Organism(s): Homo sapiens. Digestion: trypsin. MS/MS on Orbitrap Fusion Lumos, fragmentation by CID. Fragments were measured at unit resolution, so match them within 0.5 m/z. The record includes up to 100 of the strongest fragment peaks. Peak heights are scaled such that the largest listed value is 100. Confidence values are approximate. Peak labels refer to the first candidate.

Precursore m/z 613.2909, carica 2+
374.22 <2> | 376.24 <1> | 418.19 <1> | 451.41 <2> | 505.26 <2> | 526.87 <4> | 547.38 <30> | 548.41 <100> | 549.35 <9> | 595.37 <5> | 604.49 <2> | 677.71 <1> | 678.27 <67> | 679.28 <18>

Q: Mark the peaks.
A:
418.19	b3
451.41	y1
526.87	y6(2+)
547.38	b4
548.41	y2
549.35	y2 M+1
604.49	prec-H2O(2+)
678.27	b5
679.28	b5 M+1

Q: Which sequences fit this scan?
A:
* [Acetyl]-MEDEMPK[TMTpro] (99%)

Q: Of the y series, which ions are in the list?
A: y1, y2 and y6.

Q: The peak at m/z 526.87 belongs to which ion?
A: m/z 526.87 is identified as y6(2+), representing the last 6 residues (EDEMPK), charge 2+.

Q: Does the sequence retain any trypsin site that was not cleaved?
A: Zero.

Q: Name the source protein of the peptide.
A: Cytotoxic granule associated RNA binding protein TIA1 (TIA1, P31483), residues 1 to 7.